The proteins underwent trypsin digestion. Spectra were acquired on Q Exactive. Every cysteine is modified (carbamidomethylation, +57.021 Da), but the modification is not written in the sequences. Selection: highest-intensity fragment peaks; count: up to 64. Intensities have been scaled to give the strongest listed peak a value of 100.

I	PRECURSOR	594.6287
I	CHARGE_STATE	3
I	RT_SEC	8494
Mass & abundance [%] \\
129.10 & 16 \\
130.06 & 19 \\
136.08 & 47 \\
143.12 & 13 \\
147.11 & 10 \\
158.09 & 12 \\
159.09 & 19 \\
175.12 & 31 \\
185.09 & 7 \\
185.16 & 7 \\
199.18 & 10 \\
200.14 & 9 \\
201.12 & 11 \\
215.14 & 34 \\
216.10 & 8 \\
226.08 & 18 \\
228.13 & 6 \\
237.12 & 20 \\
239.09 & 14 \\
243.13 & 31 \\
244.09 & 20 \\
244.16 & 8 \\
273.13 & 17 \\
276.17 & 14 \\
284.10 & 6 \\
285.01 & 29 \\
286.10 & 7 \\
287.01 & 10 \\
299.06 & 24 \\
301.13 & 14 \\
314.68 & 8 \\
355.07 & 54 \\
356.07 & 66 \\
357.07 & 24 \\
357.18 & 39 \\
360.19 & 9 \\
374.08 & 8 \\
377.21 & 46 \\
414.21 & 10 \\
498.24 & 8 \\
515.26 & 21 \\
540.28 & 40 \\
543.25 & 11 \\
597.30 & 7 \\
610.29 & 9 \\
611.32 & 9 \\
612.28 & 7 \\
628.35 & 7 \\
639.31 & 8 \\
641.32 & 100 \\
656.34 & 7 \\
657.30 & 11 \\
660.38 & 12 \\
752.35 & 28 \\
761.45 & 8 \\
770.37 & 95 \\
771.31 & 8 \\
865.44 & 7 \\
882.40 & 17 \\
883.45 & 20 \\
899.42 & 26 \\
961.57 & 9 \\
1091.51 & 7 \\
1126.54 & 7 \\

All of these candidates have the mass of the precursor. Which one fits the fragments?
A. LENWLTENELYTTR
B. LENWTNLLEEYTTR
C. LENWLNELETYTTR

Answer: C
Number of matched b and y ions: 10 for A, 8 for B and 13 for C.

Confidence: secure
Fragment matches:
136.08 → Imm-Y
158.09 → y1-NH3+
159.09 → Imm-W
175.12 → y1+
200.14 → int(LN-CO)
215.14 → a2+
216.10 → int(EN-CO)
226.08 → int(EN-H2O)
228.13 → int(LN)
243.13 → b2+
244.09 → int(EN)
273.13 → int(NW-CO)
276.17 → y2+
301.13 → int(NW)
357.18 → b3+
360.19 → y3-NH3+
377.21 → y3+
414.21 → int(NWL)
498.24 → y8-NH3++
515.26 → a4+
540.28 → y4+
543.25 → b4+
628.35 → a5+
639.31 → b5-NH3+
641.32 → y5+
656.34 → b5+
752.35 → y6-H2O+
770.37 → y6+
865.44 → y7-H2O+
882.40 → b7-NH3+
883.45 → y7+
899.42 → b7+
1126.54 → y9+